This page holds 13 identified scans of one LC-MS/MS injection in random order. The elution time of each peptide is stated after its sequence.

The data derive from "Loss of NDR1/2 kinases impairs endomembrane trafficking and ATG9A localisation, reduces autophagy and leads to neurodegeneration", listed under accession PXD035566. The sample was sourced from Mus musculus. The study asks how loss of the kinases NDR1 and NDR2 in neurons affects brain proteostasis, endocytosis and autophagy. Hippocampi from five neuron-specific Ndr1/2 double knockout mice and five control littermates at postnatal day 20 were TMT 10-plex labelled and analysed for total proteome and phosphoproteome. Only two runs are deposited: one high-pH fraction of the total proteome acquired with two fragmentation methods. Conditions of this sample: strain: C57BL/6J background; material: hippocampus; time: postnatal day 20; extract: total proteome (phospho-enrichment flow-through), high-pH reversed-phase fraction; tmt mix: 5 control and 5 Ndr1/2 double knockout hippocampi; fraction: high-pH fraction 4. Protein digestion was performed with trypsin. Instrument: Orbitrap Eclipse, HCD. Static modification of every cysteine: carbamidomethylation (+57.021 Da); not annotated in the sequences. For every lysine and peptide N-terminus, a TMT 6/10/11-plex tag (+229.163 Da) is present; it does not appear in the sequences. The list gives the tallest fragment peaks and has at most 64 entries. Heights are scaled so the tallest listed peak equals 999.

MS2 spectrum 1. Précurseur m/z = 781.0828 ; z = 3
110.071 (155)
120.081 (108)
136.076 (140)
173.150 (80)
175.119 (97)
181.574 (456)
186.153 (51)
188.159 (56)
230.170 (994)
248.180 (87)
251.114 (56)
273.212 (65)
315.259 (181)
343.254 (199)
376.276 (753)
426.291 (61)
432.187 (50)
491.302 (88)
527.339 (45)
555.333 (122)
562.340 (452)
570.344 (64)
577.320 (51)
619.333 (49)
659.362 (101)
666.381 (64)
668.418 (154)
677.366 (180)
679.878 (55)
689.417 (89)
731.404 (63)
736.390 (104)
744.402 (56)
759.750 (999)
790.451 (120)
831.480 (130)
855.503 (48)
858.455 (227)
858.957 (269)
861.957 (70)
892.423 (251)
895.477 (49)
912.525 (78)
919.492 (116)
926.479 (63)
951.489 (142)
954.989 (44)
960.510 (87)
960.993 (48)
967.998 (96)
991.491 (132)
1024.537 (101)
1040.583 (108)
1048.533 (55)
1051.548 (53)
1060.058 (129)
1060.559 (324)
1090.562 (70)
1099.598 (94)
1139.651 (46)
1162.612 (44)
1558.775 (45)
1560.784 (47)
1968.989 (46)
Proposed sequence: LM[+15.9949]ELYERLEELDADK
Chance of being right: 99%
Annotated peaks: 136.076 = Imm-Y; 230.170 = cleaved tag; 315.259 = a1; 343.254 = b1; 376.276 = y1; 426.291 = b2-CH4SO; 491.302 = y2; 555.333 = b3-CH4SO; 562.340 = y3; 619.333 = b3; 659.362 = y9^2; 668.418 = b4-CH4SO; 677.366 = y4; 759.750 = prec-CH4SO^3; 790.451 = y5; 831.480 = b5-CH4SO; 861.957 = y12^2; 895.477 = b5; 919.492 = y6; 926.479 = y13^2; 991.491 = y14-NH3^2; 1048.533 = y7; 1162.612 = b7-H2O
Eluted at 142.4 min

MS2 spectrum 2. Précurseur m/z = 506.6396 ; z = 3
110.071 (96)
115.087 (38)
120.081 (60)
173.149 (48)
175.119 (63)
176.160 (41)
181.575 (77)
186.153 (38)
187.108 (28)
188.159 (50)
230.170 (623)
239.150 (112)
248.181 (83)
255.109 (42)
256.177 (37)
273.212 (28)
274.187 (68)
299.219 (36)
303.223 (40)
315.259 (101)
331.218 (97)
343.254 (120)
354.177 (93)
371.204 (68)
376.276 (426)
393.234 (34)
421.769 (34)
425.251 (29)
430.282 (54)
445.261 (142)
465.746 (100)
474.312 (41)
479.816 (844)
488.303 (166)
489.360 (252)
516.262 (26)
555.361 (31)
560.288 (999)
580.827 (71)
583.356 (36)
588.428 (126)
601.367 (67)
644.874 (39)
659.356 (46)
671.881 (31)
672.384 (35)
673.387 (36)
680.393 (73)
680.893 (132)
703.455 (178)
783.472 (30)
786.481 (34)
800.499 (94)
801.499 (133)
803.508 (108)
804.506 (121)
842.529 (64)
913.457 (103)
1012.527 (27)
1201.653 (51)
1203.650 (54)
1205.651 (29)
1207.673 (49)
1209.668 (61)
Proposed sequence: TNDVRDVIK
Chance of being right: 99%
Annotated peaks: 230.170 = cleaved tag; 256.177 = int(VR); 303.223 = a1; 331.218 = b1; 371.204 = int(DVR); 376.276 = y1; 421.769 = y5-NH3^2; 430.282 = y5^2; 445.261 = b2; 465.746 = b6^2; 479.816 = y6^2; 489.360 = y2; 560.288 = b3; 588.428 = y3; 659.356 = b4; 703.455 = y4; 842.529 = y5-NH3; 913.457 = b6-NH3; 1012.527 = b7-NH3
Eluted at 52.1 min

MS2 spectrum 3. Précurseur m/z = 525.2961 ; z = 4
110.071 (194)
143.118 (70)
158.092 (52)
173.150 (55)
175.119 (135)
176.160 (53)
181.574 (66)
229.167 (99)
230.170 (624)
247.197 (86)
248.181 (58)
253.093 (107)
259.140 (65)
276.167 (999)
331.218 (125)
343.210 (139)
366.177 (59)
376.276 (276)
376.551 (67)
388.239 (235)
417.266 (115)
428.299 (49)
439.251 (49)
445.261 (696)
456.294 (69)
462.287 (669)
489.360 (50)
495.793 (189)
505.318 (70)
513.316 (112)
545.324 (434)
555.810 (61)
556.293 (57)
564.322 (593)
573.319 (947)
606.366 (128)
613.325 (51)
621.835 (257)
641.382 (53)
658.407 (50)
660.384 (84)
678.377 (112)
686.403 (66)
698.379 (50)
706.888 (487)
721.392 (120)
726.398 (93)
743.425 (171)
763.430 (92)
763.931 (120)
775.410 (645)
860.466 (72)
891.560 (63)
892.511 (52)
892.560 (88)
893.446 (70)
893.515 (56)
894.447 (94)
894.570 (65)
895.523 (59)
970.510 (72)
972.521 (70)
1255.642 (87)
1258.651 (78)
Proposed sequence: TGGQLGLDHLRDTEK
Chance of being right: 99%
Annotated peaks: 110.071 = Imm-H; 230.170 = cleaved tag; 253.093 = int(DH); 331.218 = b1; 366.177 = int(LDH); 376.276 = y1; 376.551 = y7^3; 388.239 = b2; 417.266 = a3; 439.251 = y5^2; 445.261 = b3; 495.793 = y6^2; 505.318 = y2; 545.324 = a4; 555.810 = y7-NH3^2; 556.293 = b4-NH3; 564.322 = y7^2; 573.319 = b4; 606.366 = y3; 613.325 = y8-NH3^2; 621.835 = y8^2; 658.407 = a5; 678.377 = y9^2; 686.403 = b5; 698.379 = y10-NH3^2; 706.888 = y10^2; 721.392 = y4; 726.398 = b6-NH3; 743.425 = b6; 763.430 = y11^2; 763.931 = y11^2 isotope; 860.466 = y5-NH3
Eluted at 56.4 min

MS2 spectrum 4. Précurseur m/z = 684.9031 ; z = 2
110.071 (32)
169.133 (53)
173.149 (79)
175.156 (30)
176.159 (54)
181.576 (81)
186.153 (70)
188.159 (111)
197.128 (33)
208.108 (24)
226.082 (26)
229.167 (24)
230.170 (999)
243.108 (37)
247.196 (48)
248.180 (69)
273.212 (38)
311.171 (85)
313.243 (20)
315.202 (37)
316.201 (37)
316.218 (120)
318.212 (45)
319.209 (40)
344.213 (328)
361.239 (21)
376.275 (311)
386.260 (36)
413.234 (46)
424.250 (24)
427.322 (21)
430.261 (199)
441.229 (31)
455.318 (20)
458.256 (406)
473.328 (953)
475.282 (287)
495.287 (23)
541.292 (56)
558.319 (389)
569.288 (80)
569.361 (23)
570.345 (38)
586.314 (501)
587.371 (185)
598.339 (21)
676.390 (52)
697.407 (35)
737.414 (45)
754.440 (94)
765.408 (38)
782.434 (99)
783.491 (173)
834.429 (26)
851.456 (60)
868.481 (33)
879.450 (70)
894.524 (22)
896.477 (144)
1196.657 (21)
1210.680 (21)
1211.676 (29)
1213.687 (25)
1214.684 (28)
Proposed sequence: NNQPVNPK
Chance of being right: 99%
Annotated peaks: 169.133 = int(PV-CO); 197.128 = int(PV); 230.170 = cleaved tag; 243.108 = int(NQ); 311.171 = int(PVN); 316.218 = a1; 344.213 = b1; 376.275 = y1; 430.261 = a2; 441.229 = b2-NH3; 455.318 = y2-H2O; 458.256 = b2; 473.328 = y2; 558.319 = a3; 569.288 = b3-NH3; 569.361 = y3-H2O; 570.345 = y3-NH3; 586.314 = b3; 587.371 = y3; 676.390 = prec-NH3^2; 754.440 = a5; 765.408 = b5-NH3; 782.434 = b5; 783.491 = y5; 868.481 = a6; 879.450 = b6-NH3; 894.524 = y6-NH3; 896.477 = b6
Eluted at 31.4 min

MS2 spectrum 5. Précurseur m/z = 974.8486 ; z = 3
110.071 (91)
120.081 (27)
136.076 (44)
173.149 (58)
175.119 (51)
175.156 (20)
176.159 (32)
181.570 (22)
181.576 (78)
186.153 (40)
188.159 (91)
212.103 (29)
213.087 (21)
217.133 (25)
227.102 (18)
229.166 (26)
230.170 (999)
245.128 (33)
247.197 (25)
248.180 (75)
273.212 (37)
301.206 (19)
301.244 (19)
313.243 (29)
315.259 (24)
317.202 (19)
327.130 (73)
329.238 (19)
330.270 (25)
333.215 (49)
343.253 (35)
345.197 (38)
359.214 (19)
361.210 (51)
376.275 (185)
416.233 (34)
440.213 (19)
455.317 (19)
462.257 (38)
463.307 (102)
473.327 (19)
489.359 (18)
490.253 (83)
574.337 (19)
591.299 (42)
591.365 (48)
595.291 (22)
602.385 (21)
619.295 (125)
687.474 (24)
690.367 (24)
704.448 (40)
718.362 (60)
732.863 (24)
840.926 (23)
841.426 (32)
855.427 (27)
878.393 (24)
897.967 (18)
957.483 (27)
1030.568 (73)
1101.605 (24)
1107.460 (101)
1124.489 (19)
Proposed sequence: MEEVCGGDKPFLAPNDLQSK
Chance of being right: 99%
Annotated peaks: 120.081 = Imm-F; 230.170 = cleaved tag; 327.130 = int(PND); 333.215 = a1; 361.210 = b1; 376.275 = y1; 440.213 = int(PNDL); 462.257 = a2; 463.307 = y2; 490.253 = b2; 574.337 = y3-NH3; 591.299 = a3; 591.365 = y3; 602.385 = int(KPF); 619.295 = b3; 690.367 = a4; 704.448 = y4; 718.362 = b4; 732.863 = b9^2; 878.393 = b5; 1030.568 = y7; 1101.605 = y8; 1107.460 = b8
Eluted at 99.0 min

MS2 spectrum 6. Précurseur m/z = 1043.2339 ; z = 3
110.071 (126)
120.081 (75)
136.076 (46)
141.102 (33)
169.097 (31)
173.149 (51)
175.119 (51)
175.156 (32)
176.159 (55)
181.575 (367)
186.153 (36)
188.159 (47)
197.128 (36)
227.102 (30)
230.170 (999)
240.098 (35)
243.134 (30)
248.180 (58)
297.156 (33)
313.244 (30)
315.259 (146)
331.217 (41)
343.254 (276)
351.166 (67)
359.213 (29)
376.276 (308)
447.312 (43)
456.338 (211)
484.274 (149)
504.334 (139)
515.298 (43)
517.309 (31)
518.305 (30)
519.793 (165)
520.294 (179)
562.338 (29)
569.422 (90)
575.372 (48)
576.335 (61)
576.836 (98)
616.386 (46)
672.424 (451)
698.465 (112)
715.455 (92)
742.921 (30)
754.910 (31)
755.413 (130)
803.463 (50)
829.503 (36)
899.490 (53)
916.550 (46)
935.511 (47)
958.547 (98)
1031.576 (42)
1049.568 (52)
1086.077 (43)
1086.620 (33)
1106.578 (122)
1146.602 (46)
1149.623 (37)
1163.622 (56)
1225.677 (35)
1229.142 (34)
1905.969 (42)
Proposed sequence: LLIEMEQRLEQGQAIDDLMPAQK
Chance of being right: 99%
Annotated peaks: 230.170 = cleaved tag; 297.156 = int(PAQ); 315.259 = a1; 343.254 = b1; 376.276 = y1; 456.338 = b2; 504.334 = y2; 569.422 = b3; 575.372 = y3; 672.424 = y4; 698.465 = b4; 742.921 = b10^2; 803.463 = y5; 829.503 = b5; 899.490 = b13^2; 916.550 = y6; 958.547 = b6; 1031.576 = y7; 1106.578 = b17^2; 1146.602 = y8; 1225.677 = b8-NH3
Eluted at 156.5 min

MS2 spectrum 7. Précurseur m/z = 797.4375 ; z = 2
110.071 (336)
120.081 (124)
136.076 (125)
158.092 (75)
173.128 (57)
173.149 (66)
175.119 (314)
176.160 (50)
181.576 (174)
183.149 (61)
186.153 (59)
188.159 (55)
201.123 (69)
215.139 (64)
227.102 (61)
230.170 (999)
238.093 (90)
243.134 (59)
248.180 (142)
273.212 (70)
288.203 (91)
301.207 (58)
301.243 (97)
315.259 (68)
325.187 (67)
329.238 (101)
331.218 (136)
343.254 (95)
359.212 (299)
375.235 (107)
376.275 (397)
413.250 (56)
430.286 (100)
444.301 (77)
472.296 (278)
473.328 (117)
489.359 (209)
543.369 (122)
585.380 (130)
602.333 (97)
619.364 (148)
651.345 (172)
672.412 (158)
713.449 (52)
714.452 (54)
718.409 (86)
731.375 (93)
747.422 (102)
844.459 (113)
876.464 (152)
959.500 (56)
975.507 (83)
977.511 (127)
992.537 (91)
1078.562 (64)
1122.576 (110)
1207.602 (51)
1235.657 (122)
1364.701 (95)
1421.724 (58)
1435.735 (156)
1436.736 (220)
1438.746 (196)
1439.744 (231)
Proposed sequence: ELFQETLESLR
Chance of being right: 99%
Annotated peaks: 120.081 = Imm-F; 158.092 = y1-NH3; 175.119 = y1; 230.170 = cleaved tag; 288.203 = y2; 331.218 = a1; 359.212 = b1; 375.235 = y3; 444.301 = a2; 472.296 = b2; 619.364 = b3; 718.409 = y6; 747.422 = b4; 876.464 = b5; 959.500 = b6-H2O; 975.507 = y8; 977.511 = b6; 1122.576 = y9; 1235.657 = y10
Eluted at 127.3 min

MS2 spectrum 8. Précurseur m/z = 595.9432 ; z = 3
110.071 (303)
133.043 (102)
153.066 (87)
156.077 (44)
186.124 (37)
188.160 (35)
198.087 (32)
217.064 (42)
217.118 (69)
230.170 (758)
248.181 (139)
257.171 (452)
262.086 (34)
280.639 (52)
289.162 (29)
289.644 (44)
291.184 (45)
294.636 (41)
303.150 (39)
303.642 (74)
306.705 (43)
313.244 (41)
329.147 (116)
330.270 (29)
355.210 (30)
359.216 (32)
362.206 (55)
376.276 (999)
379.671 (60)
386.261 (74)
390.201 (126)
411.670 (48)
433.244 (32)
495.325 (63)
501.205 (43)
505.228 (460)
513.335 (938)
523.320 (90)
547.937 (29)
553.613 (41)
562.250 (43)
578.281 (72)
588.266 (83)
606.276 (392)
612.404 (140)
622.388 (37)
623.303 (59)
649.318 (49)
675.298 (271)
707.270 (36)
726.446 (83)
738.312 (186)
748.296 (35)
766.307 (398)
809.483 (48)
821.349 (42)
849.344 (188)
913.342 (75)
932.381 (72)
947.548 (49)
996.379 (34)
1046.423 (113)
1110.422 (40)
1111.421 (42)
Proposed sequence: CDTCM[+15.9949]M[+15.9949]NVHK
Chance of being right: 99%
Annotated peaks: 110.071 = Imm-H; 133.043 = Imm-C(cam); 230.170 = cleaved tag; 257.171 = y2^2; 262.086 = int(TC); 306.705 = y3^2; 355.210 = y4-NH3^2; 362.206 = a1; 376.276 = y1; 390.201 = b1; 495.325 = y2-H2O; 505.228 = b2; 513.335 = y2; 578.281 = a3; 588.266 = b3-H2O; 606.276 = b3; 612.404 = y3; 726.446 = y4; 738.312 = a4; 748.296 = b4-H2O; 766.307 = b4; 809.483 = y5-CH4SO; 849.344 = b5-CH4SO; 913.342 = b5; 996.379 = b6-CH4SO; 1110.422 = b7-CH4SO; 1111.421 = b7-CH4SO isotope
Eluted at 27.0 min

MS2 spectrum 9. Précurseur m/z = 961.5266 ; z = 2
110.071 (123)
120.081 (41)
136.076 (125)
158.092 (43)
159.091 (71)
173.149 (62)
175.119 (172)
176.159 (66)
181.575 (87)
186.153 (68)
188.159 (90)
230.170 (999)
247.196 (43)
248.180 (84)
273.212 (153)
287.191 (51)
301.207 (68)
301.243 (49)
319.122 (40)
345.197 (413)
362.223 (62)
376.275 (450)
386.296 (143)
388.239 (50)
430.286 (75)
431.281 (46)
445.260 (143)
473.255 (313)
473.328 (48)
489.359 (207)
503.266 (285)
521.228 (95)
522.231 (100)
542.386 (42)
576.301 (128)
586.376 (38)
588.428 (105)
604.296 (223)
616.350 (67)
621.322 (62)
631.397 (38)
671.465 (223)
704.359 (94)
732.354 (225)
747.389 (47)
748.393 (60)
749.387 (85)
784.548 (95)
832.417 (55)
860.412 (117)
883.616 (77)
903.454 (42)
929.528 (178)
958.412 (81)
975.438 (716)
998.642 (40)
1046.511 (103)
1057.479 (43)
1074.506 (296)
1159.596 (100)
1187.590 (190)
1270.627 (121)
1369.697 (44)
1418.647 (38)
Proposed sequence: DQMQQDVIM[+15.9949]VLK
Chance of being right: 99%
Annotated peaks: 230.170 = cleaved tag; 345.197 = b1; 376.275 = y1; 445.260 = a2; 473.255 = b2; 489.359 = y2; 576.301 = a3; 588.428 = y3; 604.296 = b3; 671.465 = y4-CH4SO; 704.359 = a4; 732.354 = b4; 784.548 = y5-CH4SO; 832.417 = a5; 860.412 = b5; 883.616 = y6-CH4SO; 929.528 = prec-CH4SO^2; 958.412 = b6-NH3; 975.438 = b6; 998.642 = y7-CH4SO; 1046.511 = a7; 1057.479 = b7-NH3; 1074.506 = b7; 1159.596 = a8; 1187.590 = b8; 1270.627 = b9-CH4SO; 1369.697 = b10-CH4SO
Eluted at 111.4 min

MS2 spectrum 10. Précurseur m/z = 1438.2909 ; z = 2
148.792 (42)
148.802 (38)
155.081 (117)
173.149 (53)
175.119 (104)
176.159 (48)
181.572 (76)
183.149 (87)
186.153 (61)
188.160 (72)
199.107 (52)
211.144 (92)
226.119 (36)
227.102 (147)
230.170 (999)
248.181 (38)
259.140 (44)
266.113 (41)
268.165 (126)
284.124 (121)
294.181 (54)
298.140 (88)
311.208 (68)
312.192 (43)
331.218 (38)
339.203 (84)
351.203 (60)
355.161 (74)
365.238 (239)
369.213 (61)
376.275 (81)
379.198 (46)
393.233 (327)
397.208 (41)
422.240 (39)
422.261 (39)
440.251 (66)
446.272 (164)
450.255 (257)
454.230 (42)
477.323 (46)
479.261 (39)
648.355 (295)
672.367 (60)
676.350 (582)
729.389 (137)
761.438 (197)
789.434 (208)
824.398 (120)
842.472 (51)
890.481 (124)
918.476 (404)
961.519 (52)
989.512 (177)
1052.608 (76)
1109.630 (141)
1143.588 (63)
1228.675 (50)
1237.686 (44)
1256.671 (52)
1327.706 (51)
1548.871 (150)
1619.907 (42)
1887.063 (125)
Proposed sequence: YGPEIEAPGLAPLTQGPLLGPEAVTR
Chance of being right: 99%
Annotated peaks: 155.081 = int(GP); 175.119 = y1; 183.149 = int(PL-CO); 199.107 = int(PE-CO); 211.144 = int(PL); 226.119 = int(APG); 227.102 = int(PE); 230.170 = cleaved tag; 259.140 = y2-NH3; 266.113 = int(GPE-H2O); 268.165 = int(PGL); 284.124 = int(GPE); 294.181 = int(PLT-H2O); 298.140 = int(EAP); 312.192 = int(PLT); 339.203 = int(APGL); 355.161 = int(EAPG); 365.238 = a1; 393.233 = b1; 397.208 = int(GPEI); 422.261 = a2; 440.251 = int(PLTQ); 446.272 = y4; 450.255 = b2; 648.355 = a4; 672.367 = y6; 676.350 = b4; 729.389 = y7; 761.438 = a5; 789.434 = b5; 842.472 = y8; 890.481 = a6; 918.476 = b6; 961.519 = a7; 989.512 = b7; 1052.608 = y10; 1109.630 = y11; 1143.588 = b9; 1228.675 = a10; 1237.686 = y12; 1256.671 = b10; 1327.706 = b11; 1548.871 = y15; 1619.907 = y16; 1887.063 = y19
Eluted at 145.5 min

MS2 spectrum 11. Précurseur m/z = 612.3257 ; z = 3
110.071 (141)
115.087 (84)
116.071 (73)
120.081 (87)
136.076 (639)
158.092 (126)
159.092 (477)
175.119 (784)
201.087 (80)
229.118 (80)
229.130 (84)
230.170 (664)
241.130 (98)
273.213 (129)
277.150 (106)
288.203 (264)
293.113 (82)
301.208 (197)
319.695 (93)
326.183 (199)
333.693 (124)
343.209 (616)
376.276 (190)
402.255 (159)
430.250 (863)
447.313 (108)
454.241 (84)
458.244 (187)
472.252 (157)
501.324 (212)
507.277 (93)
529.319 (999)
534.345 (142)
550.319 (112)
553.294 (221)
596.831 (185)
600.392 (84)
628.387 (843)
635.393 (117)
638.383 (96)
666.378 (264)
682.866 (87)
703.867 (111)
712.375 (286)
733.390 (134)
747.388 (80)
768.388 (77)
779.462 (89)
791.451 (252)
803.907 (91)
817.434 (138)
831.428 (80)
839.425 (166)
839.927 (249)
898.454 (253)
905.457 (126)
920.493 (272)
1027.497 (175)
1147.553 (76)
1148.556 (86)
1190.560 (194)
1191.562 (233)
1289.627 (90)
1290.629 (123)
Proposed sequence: AEVVYEWTREPAR
Chance of being right: 99%
Annotated peaks: 136.076 = Imm-Y; 158.092 = y1-NH3; 159.092 = Imm-W; 175.119 = y1; 229.118 = int(EV); 229.130 = y2-NH3; 230.170 = cleaved tag; 273.213 = a1; 293.113 = int(YE); 301.208 = b1; 326.183 = y3-NH3; 343.209 = y3; 402.255 = a2; 430.250 = b2; 454.241 = y4-H2O; 458.244 = y7^2; 472.252 = y4; 501.324 = a3; 529.319 = b3; 600.392 = a4; 628.387 = b4; 712.375 = y6-NH3; 791.451 = b5; 898.454 = y7-NH3; 920.493 = b6; 1027.497 = y8-NH3; 1190.560 = y9-NH3; 1191.562 = y9-NH3 isotope; 1289.627 = y10-NH3; 1290.629 = y10-NH3 isotope
Likely also present: EHGLIFM[+15.9949]ETSAK (3+), giving 376.276 = y1; 447.313 = y2; 534.345 = y3; 553.294 = b3; 635.393 = y4; 666.378 = b4; 779.462 = b5
Eluted at 80.0 min

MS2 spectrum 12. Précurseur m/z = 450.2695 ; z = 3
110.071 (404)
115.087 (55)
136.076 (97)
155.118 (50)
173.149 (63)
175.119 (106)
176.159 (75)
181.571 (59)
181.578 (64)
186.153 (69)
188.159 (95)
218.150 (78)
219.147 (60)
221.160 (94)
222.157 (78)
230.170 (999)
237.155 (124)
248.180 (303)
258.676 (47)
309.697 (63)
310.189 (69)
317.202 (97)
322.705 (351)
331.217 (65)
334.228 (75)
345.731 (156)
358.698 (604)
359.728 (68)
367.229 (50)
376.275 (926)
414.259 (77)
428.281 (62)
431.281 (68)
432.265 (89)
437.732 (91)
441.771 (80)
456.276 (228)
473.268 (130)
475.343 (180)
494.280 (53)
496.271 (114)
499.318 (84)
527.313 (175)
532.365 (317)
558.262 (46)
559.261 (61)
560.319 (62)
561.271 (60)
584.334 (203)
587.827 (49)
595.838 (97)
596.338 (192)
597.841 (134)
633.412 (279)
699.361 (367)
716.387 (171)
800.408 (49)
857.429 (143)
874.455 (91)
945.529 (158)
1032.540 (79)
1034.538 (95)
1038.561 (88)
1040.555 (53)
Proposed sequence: SRAGDTGVK
Chance of being right: 99%
Annotated peaks: 230.170 = cleaved tag; 237.155 = b2^2; 317.202 = b1; 358.698 = b5^2; 376.275 = y1; 437.732 = b7^2; 456.276 = b2-NH3; 475.343 = y2; 527.313 = b3-NH3; 532.365 = y3; 584.334 = b4-NH3; 633.412 = y4; 699.361 = b5-NH3; 716.387 = b5; 800.408 = b6-NH3; 857.429 = b7-NH3; 874.455 = b7
Eluted at 25.0 min

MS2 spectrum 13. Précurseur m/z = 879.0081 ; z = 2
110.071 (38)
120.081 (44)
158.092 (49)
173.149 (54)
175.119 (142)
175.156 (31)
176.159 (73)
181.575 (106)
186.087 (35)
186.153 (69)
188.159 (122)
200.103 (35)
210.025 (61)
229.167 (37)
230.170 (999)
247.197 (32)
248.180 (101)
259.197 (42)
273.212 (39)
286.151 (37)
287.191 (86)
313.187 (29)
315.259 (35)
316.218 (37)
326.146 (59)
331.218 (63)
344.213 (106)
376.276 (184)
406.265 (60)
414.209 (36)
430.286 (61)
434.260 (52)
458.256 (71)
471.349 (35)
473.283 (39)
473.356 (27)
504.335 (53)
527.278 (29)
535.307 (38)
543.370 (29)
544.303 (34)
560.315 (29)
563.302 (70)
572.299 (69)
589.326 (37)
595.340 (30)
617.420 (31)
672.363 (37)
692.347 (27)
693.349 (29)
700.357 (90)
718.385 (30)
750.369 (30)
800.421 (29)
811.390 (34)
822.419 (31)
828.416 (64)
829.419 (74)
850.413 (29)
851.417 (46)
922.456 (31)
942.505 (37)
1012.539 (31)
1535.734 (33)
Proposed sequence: NNNQQLAQLQK
Chance of being right: 99%
Annotated peaks: 230.170 = cleaved tag; 316.218 = a1; 344.213 = b1; 376.276 = y1; 458.256 = b2; 504.335 = y2; 544.303 = a3; 572.299 = b3; 617.420 = y3; 672.363 = a4; 700.357 = b4; 800.421 = a5; 811.390 = b5-NH3; 828.416 = b5; 1012.539 = b7
Likely also present: GFEEGTAQM[+15.9949]SLGQR (2+), giving 175.119 = y1; 434.260 = b2; 473.283 = y4; 560.315 = y5; 563.302 = b3; 692.347 = b4; 850.413 = b6
Eluted at 54.3 min